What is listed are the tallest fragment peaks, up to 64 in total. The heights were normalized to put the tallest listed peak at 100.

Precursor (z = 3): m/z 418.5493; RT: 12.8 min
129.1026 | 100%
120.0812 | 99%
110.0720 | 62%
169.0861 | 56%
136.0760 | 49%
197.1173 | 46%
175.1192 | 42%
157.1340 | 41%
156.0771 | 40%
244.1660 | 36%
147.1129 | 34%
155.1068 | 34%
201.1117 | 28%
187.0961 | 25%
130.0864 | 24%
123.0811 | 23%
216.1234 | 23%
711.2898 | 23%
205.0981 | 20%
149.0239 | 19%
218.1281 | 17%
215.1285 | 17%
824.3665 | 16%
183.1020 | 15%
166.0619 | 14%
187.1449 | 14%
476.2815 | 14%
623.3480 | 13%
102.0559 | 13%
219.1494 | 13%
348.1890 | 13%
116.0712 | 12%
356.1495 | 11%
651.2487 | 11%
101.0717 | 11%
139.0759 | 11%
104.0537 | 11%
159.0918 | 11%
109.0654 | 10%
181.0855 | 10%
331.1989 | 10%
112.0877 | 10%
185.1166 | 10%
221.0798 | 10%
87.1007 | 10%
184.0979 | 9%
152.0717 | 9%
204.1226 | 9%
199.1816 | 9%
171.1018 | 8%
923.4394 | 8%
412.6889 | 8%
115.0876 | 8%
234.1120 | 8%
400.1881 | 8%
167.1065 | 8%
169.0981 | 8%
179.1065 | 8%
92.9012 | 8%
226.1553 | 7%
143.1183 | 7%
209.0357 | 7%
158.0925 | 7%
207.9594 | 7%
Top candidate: [Formyl]-HMREELVSPK
Confidence: medium, 70%
Other candidates: anything else, very low, 30%
Peak annotations: 102.0559 = imm E, 104.0537 = imm M, 110.0720 = imm H, 112.0877 = imm R-17, 129.1026 = y1-18, 130.0864 = y1-17, 147.1129 = y1, 166.0619 = b1, 226.1553 = y2-18, 244.1660 = y2, 331.1989 = y3, 356.1495 = b5^2+, 412.6889 = b6^2+, 711.2898 = b5, 824.3665 = b6, 923.4394 = b7

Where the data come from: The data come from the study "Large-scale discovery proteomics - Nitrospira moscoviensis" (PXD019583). The sample analysed here came from Nitrospira moscoviensis. Recorded for this sample: strain: M-1; genome: NZ_CP011801.1; material: cells; medium: NOB mineral salts medium with nitrite; setting: membrane bioreactor, steady state; extract: membrane protein fraction (DDM solubilised). enzyme=trypsin. Measurements were performed with Q Exactive as the instrument.